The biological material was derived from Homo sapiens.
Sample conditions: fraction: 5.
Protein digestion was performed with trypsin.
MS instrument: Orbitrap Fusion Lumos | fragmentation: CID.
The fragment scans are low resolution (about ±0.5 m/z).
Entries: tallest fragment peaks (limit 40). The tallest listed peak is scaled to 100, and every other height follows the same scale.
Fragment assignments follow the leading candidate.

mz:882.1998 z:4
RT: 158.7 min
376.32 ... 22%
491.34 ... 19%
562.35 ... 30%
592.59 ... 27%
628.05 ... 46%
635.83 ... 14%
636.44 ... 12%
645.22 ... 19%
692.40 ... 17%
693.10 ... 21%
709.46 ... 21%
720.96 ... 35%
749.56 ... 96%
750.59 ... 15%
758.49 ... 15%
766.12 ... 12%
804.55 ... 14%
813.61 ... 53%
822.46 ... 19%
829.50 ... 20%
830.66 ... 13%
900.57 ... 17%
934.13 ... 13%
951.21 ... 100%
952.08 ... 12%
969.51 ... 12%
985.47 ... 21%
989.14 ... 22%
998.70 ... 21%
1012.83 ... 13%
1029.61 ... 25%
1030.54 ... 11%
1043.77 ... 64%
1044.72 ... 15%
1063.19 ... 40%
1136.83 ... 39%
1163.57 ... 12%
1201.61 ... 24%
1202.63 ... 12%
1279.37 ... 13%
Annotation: y(1) +K[TMT6plex] 376.32; y(2) +D 491.34; y(3) +A 562.35; y(4) +M[Oxidation] 709.46; y(5) +L 822.46; y(6) +M[Oxidation] 969.51; y(9)^2 +GEV 628.05; y(10)^2 +W 720.96; y(11)^2 +G 749.56; y(12)^2 +Q 813.61; y(14)^2 +QL 934.13; y(15)^2 +E 998.70; y(16)^2 +E 1063.19; b(5) 758.49; b(6) +A 829.50; b(7) +A 900.57; b(8) +E 1029.61; b(10) +TA 1201.61; b(13)^2 +SLE 766.12; b(16)^2 +EQL 951.21; b(18)^2 +QG 1043.77; b(19)^2 +W 1136.83; b(22)^2 +GEV 1279.37; y(4)-17 692.40; y(5)-18 or y(12)-18^2 804.55; b(8) 13C 1030.54; b(10) 13C 1202.63
Possible peptides:
* [TMT6plex]-STNLLAAETASLEEQLQGWGEVM[Oxidation]LM[Oxidation]ADK[TMT6plex]	99%
Modified residues: a TMT 6/10/11-plex tag on the N-terminus, oxidation on M23, oxidation on M25 and a TMT 6/10/11-plex tag on K28 | Elemental formula: C146[13C]8H251N35[15N]2O52S2 | Theoretical neutral mass: 3524.7784 Da | Matched intensity: 79% | Bonds covered: 18 of 27 | Source protein: ADP-ribosylation factor-like protein 6-interacting protein 1 (ARL6IP1, Q15041) | Protein's organism: Homo sapiens